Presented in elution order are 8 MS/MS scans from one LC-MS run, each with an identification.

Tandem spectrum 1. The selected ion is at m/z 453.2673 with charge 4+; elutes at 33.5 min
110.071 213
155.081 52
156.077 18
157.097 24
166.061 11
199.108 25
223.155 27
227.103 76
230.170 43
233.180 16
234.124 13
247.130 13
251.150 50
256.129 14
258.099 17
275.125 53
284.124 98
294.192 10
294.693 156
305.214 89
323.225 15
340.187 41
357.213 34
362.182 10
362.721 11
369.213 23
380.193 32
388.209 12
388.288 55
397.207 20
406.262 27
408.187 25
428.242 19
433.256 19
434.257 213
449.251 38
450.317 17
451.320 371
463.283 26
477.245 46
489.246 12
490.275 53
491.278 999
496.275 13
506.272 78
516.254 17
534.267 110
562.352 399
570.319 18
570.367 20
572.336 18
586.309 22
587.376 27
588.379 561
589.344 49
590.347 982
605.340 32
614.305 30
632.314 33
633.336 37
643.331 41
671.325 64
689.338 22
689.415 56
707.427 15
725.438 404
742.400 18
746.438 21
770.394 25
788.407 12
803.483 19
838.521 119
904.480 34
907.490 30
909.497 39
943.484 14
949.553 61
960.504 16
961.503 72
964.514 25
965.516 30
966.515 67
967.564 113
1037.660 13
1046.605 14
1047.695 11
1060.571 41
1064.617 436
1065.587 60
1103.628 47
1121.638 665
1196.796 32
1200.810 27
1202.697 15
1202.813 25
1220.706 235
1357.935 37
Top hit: [TMTpro]-EGVVGPELHHK[TMTpro], probability 0.99
Matched intensity: 80% | Cleavages seen: 10 of 10 | Order taken from the database: none
Annotated peaks: y_1 (451.320), y_2 (588.379), y_2 2+ (294.693), y_3 (725.438), y_4 (838.521), y_5 (967.564), y_6 (1064.617), y_7 (1121.638), y_8 (1220.706), b_1 (434.257), b_2 (491.278), b_3 (590.347), b_4 (689.415), b_5 (746.438), y_2-H2O (570.367), y_3-H2O (707.427), y_5-H2O (949.553), y_6-H2O (1046.605), y_7-H2O (1103.628), y_8-H2O (1202.697), b_3-H2O (572.336), a_1 (406.262), a_2 (463.283), a_3 (562.352), int GP (155.081), int GV (157.097), int PE-CO (199.108), int LH-CO (223.155), int PE (227.103), int HH-CO (247.130), int LH (251.150), int HH (275.125), int GPE (284.124), int PEL (340.187), int ELH-H2O (362.182), int ELH (380.193), int LHH (388.209), int GPEL (397.207), int PELH (477.245), int PELHH (614.305), imm H (110.071), cleaved tag (305.214)

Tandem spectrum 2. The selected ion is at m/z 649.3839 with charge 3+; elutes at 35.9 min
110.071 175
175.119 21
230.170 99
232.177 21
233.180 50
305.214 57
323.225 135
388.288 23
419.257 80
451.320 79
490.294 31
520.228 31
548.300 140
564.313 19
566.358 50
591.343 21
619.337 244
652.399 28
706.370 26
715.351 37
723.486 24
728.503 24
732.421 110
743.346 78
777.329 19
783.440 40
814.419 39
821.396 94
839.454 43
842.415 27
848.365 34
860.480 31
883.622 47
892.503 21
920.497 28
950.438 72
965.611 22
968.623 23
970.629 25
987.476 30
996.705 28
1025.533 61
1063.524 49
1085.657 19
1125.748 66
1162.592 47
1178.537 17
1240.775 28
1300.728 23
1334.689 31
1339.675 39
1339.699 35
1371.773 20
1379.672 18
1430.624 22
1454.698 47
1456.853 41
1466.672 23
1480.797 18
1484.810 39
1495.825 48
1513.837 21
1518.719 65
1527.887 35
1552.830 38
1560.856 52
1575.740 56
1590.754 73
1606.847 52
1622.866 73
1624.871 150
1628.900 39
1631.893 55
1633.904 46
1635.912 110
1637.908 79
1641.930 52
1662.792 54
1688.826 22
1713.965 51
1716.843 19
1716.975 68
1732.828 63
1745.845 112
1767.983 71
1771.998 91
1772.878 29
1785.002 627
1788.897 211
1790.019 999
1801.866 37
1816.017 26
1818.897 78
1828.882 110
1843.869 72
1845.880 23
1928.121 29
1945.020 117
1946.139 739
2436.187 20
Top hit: [TMTpro]-NASEDEIK[TMTpro]K[TMTpro], probability 0.90
Matched intensity: 20% | Cleavages seen: 7 of 8 | Protein: DnaJ homolog subfamily C member 7 (Dnajc7, A0A0G2K435) | Position in protein: 476-484 | Order taken from the database: S3-E4
Annotated peaks: y_1 (451.320), y_2 (883.622), y_3 (996.705), y_4 (1125.748), y_5 (1240.775), y_7 (1456.853), y_8 (1527.887), b_1 (419.257), b_2 (490.294), b_4 (706.370), b_5 (821.396), b_6 (950.438), b_7 (1063.524), b_8 (1495.825), precursor (1946.139), cleaved tag (305.214)

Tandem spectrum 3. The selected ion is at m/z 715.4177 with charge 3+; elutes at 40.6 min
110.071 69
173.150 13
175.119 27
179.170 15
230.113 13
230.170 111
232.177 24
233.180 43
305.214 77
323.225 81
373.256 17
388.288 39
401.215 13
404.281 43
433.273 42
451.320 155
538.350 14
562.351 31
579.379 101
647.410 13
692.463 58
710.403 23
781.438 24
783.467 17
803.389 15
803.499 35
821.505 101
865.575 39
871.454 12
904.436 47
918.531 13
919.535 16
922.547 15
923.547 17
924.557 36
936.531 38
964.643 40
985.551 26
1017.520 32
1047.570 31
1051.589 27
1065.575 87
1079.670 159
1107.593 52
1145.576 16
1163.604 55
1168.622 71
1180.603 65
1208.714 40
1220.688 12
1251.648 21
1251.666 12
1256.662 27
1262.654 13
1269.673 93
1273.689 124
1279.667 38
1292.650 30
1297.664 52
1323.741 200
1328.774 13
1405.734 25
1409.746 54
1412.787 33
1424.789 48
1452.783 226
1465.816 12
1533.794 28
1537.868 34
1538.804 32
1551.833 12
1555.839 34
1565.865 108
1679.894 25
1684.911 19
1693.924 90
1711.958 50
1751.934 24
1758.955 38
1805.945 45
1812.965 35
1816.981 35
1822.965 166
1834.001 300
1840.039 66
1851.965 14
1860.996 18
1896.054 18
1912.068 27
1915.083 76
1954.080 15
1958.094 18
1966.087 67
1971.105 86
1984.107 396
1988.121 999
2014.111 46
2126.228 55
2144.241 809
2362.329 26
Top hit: [TMTpro]-QK[TMTpro]VDEDEIQK[TMTpro], probability 0.99
Matched intensity: 39% | Cleavages seen: 9 of 9 | Order taken from the database: none
Annotated peaks: y_1 (451.320), y_2 (579.379), y_3 (692.463), y_4 (821.505), y_5 (936.531), y_6 (1065.575), y_7 (1180.603), y_8 (1279.667), y_9 (1711.958), b_1 (433.273), b_2 (865.575), b_3 (964.643), b_4 (1079.670), b_5 (1208.714), b_6 (1323.741), b_7 (1452.783), b_8 (1565.865), b_9 (1693.924), y_2-NH3 (562.351), y_4-H2O (803.499), y_6-H2O (1047.570), y_8-NH3 (1262.654), a_7 (1424.789), a_8 (1537.868), precursor (2144.241), cleaved tag (305.214)

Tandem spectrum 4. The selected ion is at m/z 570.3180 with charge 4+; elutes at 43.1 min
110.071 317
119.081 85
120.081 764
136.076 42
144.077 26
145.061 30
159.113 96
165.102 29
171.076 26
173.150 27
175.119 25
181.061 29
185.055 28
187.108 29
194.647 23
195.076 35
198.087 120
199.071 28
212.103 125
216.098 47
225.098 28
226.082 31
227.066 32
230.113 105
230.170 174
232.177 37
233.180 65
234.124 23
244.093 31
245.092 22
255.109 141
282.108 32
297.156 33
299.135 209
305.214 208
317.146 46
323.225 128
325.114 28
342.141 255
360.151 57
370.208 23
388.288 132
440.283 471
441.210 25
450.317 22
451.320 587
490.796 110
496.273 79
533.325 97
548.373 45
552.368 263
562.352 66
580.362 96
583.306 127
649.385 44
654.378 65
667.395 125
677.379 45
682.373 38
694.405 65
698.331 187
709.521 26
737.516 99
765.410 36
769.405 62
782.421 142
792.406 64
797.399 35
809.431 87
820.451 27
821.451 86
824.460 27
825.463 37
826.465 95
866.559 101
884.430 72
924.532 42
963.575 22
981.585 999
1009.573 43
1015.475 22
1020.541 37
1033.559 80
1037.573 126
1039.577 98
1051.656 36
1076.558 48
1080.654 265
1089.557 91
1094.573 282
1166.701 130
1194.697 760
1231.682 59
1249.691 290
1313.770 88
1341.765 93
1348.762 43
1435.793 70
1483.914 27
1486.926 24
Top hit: [TMTpro]-K[TMTpro]EDVNFQDNEK[TMTpro], probability 0.99
Matched intensity: 41% | Cleavages seen: 10 of 10 | Protein: Ankyrin repeat domain 28 (Ankrd28, A0A8I6APS9) | Position in protein: 56-66 | Order taken from the database: none
Annotated peaks: y_1 (451.320), y_2 (580.362), y_3 (694.405), y_4 (809.431), b_1 (737.516), b_2 (866.559), b_3 (981.585), b_4 (1080.654), b_5 (1194.697), b_6 (1341.765), y_2-H2O (562.352), y_3-NH3 (677.379), y_4-NH3 (792.406), b_3-H2O (963.575), a_1 (709.521), a_5 (1166.701), a_6 (1313.770), imm F (120.081), cleaved tag (305.214)

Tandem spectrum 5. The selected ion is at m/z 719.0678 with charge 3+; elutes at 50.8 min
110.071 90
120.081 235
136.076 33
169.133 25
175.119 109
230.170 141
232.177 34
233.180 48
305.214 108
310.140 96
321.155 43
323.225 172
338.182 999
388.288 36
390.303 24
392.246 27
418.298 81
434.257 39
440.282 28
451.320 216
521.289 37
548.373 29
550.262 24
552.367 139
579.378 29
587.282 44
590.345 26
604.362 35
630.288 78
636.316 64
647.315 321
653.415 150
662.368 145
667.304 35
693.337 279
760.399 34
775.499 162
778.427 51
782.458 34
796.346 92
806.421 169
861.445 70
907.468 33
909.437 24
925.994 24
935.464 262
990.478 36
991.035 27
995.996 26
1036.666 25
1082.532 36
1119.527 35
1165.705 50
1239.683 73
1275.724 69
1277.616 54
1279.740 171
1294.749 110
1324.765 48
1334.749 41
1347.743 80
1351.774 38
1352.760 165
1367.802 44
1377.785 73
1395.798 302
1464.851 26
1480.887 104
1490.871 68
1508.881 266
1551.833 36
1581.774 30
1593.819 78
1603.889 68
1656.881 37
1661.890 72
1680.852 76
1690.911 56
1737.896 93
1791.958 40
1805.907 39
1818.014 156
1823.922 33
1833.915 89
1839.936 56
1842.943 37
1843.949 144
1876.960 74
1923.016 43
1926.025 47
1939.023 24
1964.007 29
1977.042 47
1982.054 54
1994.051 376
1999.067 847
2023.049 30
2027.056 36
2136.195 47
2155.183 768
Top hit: [TMTpro]-LGEK[TMTpro]EETIPPDYR, probability 0.99
Matched intensity: 40% | Cleavages seen: 10 of 12 | Protein: Calpastatin (Cast, P27321) | Position in protein: 475-487 | Order taken from the database: G2-E3, P10-D11
Annotated peaks: y_1 (175.119), y_2 (338.182), y_4 (550.262), y_5 (647.315), y_6 (760.399), y_7 (861.445), y_9 (1119.527), y_10 (1551.833), y_12 (1737.896), b_1 (418.298), b_3 (604.362), b_4 (1036.666), b_5 (1165.705), b_6 (1294.749), b_7 (1395.798), b_8 (1508.881), b_11 (1818.014), b_12 2+ (991.035), y_2-NH3 (321.155), y_5-NH3 (630.288), b_7-H2O (1377.785), b_8-H2O (1490.871), a_1 (390.303), a_7 (1367.802), a_8 (1480.887), precursor (2155.183), int PPD (310.140), imm Y (136.076), cleaved tag (305.214)

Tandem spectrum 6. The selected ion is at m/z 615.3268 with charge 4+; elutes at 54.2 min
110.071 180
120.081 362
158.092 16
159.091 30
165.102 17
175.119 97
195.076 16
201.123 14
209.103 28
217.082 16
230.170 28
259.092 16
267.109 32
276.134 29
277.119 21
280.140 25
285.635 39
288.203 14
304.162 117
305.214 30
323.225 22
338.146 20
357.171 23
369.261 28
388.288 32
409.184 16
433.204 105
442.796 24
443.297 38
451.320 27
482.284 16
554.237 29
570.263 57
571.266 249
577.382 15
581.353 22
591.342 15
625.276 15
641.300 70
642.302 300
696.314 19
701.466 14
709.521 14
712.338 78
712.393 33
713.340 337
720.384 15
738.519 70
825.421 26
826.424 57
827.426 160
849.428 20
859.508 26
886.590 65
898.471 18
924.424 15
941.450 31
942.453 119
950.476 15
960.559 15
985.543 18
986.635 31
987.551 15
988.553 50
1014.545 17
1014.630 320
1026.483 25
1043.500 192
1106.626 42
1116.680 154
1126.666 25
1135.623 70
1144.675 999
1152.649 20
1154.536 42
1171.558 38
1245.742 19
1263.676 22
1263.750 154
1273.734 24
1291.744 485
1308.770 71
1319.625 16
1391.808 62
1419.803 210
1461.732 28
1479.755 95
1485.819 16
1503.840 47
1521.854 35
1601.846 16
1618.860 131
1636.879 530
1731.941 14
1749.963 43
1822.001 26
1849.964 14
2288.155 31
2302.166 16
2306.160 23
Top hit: [TMTpro]-K[TMTpro]FEEFQTDLAAHEER, probability 0.99
Matched intensity: 17% | Cleavages seen: 9 of 14 | Order taken from the database: E3-D8
Annotated peaks: y_1 (175.119), y_2 (304.162), y_3 (433.204), y_4 (570.263), y_4 2+ (285.635), y_5 (641.300), y_6 (712.338), y_7 (825.421), b_1 2+ (369.261), b_2 2+ (442.796), y_1-NH3 (158.092), y_4-NH3 2+ (277.119), a_1 (709.521), imm H (110.071), imm F (120.081), cleaved tag (305.214)

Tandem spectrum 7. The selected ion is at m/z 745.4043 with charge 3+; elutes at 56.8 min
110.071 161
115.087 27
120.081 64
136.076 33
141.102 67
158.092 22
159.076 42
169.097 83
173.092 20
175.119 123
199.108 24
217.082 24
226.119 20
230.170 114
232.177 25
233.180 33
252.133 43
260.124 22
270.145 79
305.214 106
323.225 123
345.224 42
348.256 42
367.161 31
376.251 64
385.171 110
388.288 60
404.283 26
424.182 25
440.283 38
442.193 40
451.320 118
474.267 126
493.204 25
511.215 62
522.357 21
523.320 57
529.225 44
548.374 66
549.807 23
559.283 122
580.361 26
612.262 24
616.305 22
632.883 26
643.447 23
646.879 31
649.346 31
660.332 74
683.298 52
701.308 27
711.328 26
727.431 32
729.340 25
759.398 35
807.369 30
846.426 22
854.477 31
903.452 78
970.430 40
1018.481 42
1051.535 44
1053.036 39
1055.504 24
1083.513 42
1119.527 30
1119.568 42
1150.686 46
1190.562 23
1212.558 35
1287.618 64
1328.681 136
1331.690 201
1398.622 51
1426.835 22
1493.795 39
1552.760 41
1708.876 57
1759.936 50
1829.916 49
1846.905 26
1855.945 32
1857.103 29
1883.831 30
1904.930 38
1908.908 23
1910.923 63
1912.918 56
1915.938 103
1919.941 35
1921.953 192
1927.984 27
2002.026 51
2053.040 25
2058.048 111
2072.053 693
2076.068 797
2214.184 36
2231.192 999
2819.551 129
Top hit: [TMTpro]-VK[TMTpro]GEEIYSMDEGIR, probability 0.90
Matched intensity: 9% | Cleavages seen: 9 of 13 | Protein: Importin 9 (Ipo9, D4A857) | Position in protein: 883-896 | Order taken from the database: G3-E4, S8-D10, G12-I13
Annotated peaks: y_1 (175.119), y_3 (345.224), y_4 (474.267), y_7 (807.369), y_8 (970.430), y_9 (1083.513), y_10 (1212.558), y_12 (1398.622), b_1 (404.283), y_1-NH3 (158.092), imm Y (136.076), cleaved tag (305.214)

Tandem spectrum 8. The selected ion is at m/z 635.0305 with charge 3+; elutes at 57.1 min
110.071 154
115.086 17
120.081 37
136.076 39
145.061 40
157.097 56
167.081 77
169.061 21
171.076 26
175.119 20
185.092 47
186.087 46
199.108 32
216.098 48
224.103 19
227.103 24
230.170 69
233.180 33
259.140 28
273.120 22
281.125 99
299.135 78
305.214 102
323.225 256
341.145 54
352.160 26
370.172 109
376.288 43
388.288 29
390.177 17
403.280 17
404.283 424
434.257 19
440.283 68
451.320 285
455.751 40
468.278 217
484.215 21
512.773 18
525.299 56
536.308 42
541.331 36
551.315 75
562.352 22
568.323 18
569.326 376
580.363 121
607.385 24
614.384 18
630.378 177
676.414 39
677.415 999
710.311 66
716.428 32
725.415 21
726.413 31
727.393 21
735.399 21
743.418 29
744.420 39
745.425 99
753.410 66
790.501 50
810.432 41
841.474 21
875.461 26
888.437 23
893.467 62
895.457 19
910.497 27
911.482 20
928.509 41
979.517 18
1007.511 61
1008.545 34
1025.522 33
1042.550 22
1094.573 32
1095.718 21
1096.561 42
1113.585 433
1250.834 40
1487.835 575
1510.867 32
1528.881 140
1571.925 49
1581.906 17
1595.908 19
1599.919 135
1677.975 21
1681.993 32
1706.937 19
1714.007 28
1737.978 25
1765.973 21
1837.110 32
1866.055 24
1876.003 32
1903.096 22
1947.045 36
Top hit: [TMTpro]-VPENPSNALPEK[TMTpro], probability 0.99
Matched intensity: 44% | Cleavages seen: 10 of 11 | Protein: Small ribosomal subunit protein uS15m (Mrps15, Q5XI37) | Position in protein: 242-253 | Order taken from the database: P2-E3
Annotated peaks: y_1 (451.320), y_2 (580.363), y_3 (677.415), y_4 (790.501), b_1 (404.283), b_3 (630.378), b_4 (744.420), b_5 (841.474), b_6 (928.509), b_7 (1042.550), b_8 (1113.585), y_2-H2O (562.352), b_4-H2O (726.413), b_4-NH3 (727.393), b_6-H2O (910.497), b_6-NH3 (911.482), b_7-NH3 (1025.522), b_8-NH3 (1096.561), a_1 (376.288), a_4 (716.428), int SNA (273.120), int NPS-H2O (281.125), int NPS (299.135), int PEN (341.145), int PSNA (370.172), cleaved tag (305.214)

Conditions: The sample material stems from Rattus norvegicus. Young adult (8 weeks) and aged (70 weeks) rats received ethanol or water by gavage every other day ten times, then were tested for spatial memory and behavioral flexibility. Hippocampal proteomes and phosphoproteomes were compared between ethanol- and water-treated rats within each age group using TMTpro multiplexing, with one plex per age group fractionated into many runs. Conditions of this sample: material: hippocampus; time: young adult (8 weeks old at start); tmt mix: ethanol gavage and water gavage rats; fraction: 22. The proteins underwent trypsin digestion. Run on Q Exactive HF.